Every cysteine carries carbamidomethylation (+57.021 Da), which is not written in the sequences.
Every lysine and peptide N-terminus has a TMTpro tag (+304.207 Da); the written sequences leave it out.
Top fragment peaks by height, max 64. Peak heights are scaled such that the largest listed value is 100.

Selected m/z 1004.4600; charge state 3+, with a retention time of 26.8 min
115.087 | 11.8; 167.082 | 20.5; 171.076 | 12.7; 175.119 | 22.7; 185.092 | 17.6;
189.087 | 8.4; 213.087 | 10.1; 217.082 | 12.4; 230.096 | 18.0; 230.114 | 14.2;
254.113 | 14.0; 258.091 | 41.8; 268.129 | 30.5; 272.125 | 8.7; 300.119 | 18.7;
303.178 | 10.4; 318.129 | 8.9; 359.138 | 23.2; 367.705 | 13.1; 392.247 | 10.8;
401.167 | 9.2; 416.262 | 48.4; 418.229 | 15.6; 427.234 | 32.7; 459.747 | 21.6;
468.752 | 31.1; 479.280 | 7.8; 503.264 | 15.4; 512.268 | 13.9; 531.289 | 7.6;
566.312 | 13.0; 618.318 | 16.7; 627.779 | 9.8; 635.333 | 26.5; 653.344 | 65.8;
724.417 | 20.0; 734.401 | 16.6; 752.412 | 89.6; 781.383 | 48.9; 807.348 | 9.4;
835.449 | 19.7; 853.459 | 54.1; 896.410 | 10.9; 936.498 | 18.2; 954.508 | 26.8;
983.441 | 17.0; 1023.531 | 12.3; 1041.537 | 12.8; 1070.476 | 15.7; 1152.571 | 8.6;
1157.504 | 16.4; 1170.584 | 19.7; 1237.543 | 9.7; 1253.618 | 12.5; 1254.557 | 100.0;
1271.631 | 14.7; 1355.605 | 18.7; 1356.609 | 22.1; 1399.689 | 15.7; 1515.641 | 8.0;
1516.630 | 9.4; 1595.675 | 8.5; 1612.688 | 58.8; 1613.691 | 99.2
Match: SSSSVTTSETQPCTPSSSDYSDLQR (prob. 99%)
Modified residues: only the fixed ones
Chemical formula: C115[13C]7H196N32[15N]2O52S
Error: -1.7 ppm
Intensity explained: 85%
Backbone bonds with an ion: 24 of 24
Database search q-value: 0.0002
Taxon: Homo sapiens
Observed mass: 3010.358 Da
Identified fragments: int PS-H2O 167.08, int TS-H2O 171.08, y1 175.12, int PS 185.09, int TS 189.09, int SE 217.08, int PC-CO 230.10, int TQ 230.11, int PSS-H2O 254.11, int PC 258.09, int PSS 272.13, int TSE-H2O 300.12, y2 303.18, int TSE 318.13, int PCT 359.14, b1 392.25, y3 416.26, b2 479.28, y4 531.29, b3 566.31, y5 618.32, y11++ 627.78, b4-H2O 635.33, b4 653.34, a5 724.42, b5-H2O 734.40, b5 752.41, y6 781.38, b6-H2O 835.45, b6 853.46, y7 896.41, b7-H2O 936.50, b7 954.51, y8 983.44, b8-H2O 1023.53, b8 1041.54, y9 1070.48, b9-H2O 1152.57, y10 1157.50, b9 1170.58, y11-NH3 1237.54, b10-H2O 1253.62, y11 1254.56, b10 1271.63, y12 1355.61, y12 isotope 1356.61, b11 1399.69, y13 1515.64, y14-NH3 1595.68, y14 1612.69, y14 isotope 1613.69

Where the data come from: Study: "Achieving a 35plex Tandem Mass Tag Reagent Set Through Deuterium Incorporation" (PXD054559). Taxonomy: Homo sapiens. Conditions of this sample: material: cells. enzyme=trypsin. How were the ions fragmented? By HCD.